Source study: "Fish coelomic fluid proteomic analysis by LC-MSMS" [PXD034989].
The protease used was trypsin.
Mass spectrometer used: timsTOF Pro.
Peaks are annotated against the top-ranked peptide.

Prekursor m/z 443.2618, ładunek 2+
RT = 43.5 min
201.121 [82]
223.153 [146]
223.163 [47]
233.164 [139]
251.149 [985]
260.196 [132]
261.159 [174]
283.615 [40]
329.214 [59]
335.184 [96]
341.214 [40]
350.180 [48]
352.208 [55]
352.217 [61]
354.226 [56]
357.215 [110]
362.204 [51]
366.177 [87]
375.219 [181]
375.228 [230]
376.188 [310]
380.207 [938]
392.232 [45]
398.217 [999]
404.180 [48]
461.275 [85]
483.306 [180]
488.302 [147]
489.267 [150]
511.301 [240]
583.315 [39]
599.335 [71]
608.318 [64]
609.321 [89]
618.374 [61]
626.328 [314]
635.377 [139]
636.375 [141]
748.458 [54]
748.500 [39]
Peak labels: 223.153 [a2] | 233.164 [internal LF-CO] | 251.149 [b2] | 260.196 [y2] | 261.159 [internal LF] | 357.215 [y3-H2O] | 376.188 [internal FID] | 380.207 [b3-H2O] | 398.217 [b3] | 483.306 [a4] | 488.302 [y4] | 489.267 [internal LFID] | 511.301 [b4] | 608.318 [b5-H2O] | 626.328 [b5] | 635.377 [y5] | 748.458 [y6]
Call: HLFIDLK
Conf.: 98%
Other contenders: none found
Formula: C43H68N10O10; Calculated monoisotopic mass: 884.5120 Da; Precursor error: -3.3 ppm; Matched intensity: 75%; Precursor neutral mass: 884.509 Da